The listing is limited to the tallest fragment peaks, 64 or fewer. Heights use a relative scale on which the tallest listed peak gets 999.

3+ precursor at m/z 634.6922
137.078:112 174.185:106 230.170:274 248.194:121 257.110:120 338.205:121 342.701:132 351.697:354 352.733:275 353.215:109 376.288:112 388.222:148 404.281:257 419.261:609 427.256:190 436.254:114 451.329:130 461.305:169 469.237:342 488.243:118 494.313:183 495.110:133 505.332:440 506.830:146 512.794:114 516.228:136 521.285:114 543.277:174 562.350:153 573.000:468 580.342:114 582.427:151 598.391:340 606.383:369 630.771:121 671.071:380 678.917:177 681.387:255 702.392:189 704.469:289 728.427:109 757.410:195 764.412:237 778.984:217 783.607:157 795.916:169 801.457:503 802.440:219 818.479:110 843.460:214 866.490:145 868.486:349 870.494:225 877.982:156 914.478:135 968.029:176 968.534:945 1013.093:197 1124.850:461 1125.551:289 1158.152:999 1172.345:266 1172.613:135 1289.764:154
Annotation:
* 451.329 = y1 +K(tmtpro)
* 598.391 = y2 +F
* 419.261 = b1 +(tmtpro)-N
* 702.392 = b3 +PW
* 801.457 = b4 +V
* 843.460 = y4-NH3
Call: (tmtpro)-NPWVQIMMFK(tmtpro) [0.90]
Precursor mass error: -0.3 ppm; Explained intensity: 13%; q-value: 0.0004; Protein match: Small ribosomal subunit protein mS25 (MRPS25, P82663); Residues: 59-68; Neutral mass: 1901.055 Da; Residues whose order the peaks leave open: P2-W3, Q5-M8

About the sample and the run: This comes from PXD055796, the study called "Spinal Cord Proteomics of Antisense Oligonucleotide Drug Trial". Species sampled: Homo sapiens. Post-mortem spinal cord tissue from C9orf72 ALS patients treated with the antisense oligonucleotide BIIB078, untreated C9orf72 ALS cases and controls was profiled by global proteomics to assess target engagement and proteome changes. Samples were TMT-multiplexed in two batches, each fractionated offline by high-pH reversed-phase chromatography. Experimental condition: run type: fraction series; material: spinal cord tissue; extract: high-pH reversed-phase peptide fraction; fraction: 55. Enzyme used for proteolysis: trypsin. Instrument: Orbitrap Astral, HCD.